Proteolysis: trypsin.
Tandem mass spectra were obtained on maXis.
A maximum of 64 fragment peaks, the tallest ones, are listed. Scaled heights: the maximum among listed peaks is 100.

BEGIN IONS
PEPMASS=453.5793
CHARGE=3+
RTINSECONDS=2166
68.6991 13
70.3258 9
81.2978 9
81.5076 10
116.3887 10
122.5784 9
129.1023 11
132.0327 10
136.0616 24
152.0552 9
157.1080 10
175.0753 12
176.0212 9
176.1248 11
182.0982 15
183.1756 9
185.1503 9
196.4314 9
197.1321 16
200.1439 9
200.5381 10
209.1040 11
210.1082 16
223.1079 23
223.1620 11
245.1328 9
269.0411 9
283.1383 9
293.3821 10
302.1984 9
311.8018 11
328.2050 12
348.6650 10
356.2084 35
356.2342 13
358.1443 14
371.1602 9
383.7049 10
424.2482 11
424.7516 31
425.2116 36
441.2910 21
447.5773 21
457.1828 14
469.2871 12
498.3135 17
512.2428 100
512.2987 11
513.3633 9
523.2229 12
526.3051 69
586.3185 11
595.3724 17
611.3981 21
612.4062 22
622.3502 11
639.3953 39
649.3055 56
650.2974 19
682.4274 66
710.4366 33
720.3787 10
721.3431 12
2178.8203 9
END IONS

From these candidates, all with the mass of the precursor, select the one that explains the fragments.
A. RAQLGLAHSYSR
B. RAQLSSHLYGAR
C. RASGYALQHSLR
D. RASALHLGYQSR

Selected: A, RAQLGLAHSYSR. Ion matches (b and y): 9 for A, 2 for B, 1 for C and 0 for D.

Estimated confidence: 99%
Labelled peaks: [(512.2428, "y4"), (526.3051, "b5"), (649.3055, "y5"), (639.3953, "b6"), (425.2116, "y3"), (356.2084, "b3"), (710.4366, "b7"), (441.2910, "a4"), (611.3981, "a6"), (447.5773, "precursor-H2O³⁺"), (498.3135, "a5"), (469.2871, "b4"), (328.2050, "a3"), (424.2482, "b8²⁺"), (157.1080, "y1-H2O")]